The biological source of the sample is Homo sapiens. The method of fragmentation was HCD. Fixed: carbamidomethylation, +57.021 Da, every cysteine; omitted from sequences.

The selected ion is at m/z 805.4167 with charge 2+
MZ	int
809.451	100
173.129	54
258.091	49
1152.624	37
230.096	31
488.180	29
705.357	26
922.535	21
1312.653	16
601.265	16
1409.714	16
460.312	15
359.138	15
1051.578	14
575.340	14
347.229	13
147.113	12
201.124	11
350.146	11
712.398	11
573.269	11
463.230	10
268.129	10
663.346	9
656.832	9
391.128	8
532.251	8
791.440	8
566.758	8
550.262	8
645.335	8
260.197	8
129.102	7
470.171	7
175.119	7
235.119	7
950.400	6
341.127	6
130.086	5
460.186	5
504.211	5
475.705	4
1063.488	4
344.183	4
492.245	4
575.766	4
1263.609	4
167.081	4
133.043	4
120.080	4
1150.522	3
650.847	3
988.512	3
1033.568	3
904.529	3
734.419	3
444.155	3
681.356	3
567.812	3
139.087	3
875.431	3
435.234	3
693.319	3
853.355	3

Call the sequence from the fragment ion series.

The precursor has m/z 805.4167 and charge 2+, which gives a neutral mass of 1608.819 Da.

y ladder from the C-terminus, baseline water + proton = 19.018:
y1 147.113: +128.095 = K
y2 260.197: +113.084 = L/I
y3 347.229: +87.032 = S
y4 460.312: +113.083 = L/I
y5 575.340: +115.028 = D
y6 712.398: +137.058 = H
y7 809.451: +97.053 = P
y8 922.535: +113.084 = L/I
y9 1051.578: +129.043 = E
y10 1152.624: +101.046 = T
y11 1312.653: +160.029 = C(+57.02)
y12 1409.714: +97.061 = P
From the final y ion to the full peptide (MH+): 200.11 = a gap that fits L/I + S, or T + V (order open)

b series, N-terminal end first, starting from the mass of a proton (1.007):
b2 201.124: +200.117 = a gap that fits L/I + S, or T + V (order open)
b(n) 1150.522: +949.398 = an unread stretch
b(n) 1263.609: +113.087 = L/I
Last b ion to whole peptide (MH+, less water): 328.21 = an unread stretch

Together the steps give [200.117]PCTELPHDLSLK, with each open stretch written as its mass. L = Leu or Ile.

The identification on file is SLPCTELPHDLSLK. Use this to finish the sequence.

- SL: calculated 200.116, observed 200.117
The whole peptide comes to 1608.818 Da, against 1608.819 measured.

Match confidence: 99%
Interpreted peaks:
y(7): 809.451
a(2): 173.129
internal PC: 258.091
y(10): 1152.624
internal PC-CO: 230.096
internal PCTE: 488.180
y(12)(2+): 705.357
y(8): 922.535
y(11): 1312.653
internal PCTEL: 601.265
y(12): 1409.714
y(4): 460.312
internal PCT: 359.138
y(9): 1051.578
y(5): 575.340
y(3): 347.229
y(1): 147.113
b(2): 201.124
internal PHD: 350.146
y(6): 712.398
internal LPHD: 463.230
internal PHDLSL: 663.346
y(11)(2+): 656.832
internal CTE: 391.128
y(7)-H2O: 791.440
b(10)-H2O(2+): 566.758
internal PHDLS: 550.262
y(2): 260.197
y(1)-H2O: 129.102
internal PH: 235.119
internal PCT-H2O: 341.127
y(1)-NH3: 130.086
internal CTEL: 504.211
internal TEL: 344.183
b(10)(2+): 575.766
b(11): 1263.609
immonium C(cam): 133.043
b(10): 1150.522
y(9)-H2O: 1033.568
y(8)-H2O: 904.529
y(10)-H2O(2+): 567.812